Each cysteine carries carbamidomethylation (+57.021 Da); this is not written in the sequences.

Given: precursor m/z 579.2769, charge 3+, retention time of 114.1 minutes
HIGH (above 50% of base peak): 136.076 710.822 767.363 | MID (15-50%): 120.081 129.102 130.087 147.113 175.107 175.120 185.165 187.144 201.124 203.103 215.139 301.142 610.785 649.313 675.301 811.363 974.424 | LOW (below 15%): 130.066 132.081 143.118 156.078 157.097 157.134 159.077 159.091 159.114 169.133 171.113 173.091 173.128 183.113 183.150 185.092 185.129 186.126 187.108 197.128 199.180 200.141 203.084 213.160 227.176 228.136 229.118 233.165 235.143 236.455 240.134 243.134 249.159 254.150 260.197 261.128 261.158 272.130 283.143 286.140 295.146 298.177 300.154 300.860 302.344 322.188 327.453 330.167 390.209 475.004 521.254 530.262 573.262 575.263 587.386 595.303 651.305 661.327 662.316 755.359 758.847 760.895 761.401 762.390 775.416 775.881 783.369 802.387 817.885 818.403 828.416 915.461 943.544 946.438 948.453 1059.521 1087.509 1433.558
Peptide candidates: none found
Measured neutral mass: 1734.809 Da

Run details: Digested with trypsin.